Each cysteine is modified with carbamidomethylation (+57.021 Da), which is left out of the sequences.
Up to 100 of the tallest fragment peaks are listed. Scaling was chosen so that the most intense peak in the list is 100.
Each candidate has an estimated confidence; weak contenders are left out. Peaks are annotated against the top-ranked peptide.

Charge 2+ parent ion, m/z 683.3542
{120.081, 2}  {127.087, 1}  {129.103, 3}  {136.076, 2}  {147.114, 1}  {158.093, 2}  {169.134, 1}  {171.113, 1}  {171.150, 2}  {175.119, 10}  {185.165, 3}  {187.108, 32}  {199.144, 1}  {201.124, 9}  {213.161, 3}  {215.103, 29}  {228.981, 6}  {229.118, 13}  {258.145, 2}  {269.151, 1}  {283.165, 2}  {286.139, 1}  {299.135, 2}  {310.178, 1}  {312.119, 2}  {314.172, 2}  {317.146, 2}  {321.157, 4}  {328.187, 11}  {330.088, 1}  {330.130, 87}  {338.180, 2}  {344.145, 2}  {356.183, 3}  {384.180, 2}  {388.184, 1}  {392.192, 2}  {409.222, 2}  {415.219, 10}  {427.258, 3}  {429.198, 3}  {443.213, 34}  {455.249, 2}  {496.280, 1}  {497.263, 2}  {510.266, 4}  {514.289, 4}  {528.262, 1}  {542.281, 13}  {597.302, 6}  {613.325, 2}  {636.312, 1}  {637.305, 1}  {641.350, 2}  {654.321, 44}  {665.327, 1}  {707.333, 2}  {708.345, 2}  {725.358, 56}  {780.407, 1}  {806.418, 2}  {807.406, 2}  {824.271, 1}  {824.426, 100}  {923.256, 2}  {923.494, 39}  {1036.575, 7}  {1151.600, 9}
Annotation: 175.119 y1, 338.180 y2, 409.222 y3, 510.266 y4, 597.302 y5, 654.321 y6, 725.358 y7, 824.426 y8, 923.494 y9, 1036.575 y10, 1151.600 y11, 215.103 b2, 330.130 b3, 443.213 b4, 542.281 b5, 641.350 b6, 158.093 y1-17, 321.157 y2-17, 392.192 y3-17, 636.312 y6-18, 806.418 y8-18, 807.406 y8-17, 312.119 b3-18, 187.108 a2, 415.219 a4, 514.289 a5, 171.113 VA internal, 171.150 VV-28 internal, 185.165 LV-28 internal, 199.144 VV internal, 201.124 DL-28 internal, 213.161 LV internal, 229.118 DL internal, 317.146 AGST internal, 328.187 VDL internal, 427.258 VDLV internal, 136.076 immonium Y
Best hit: DVDLVVAGSTAYR
Est. probability: 99%
Theoretical neutral mass: 1364.6936 Da; Share of listed intensity explained: 91%; Backbone bonds with an ion: 11 of 12; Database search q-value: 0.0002; Residues the ladder does not order: D1-V2

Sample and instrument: Sample details: organism: Metallosphaera javensis; material: whole cells; treatment: none (host monoculture). The sample was digested using trypsin. The spectra come from Orbitrap Exploris 480, and fragmentation was by HCD.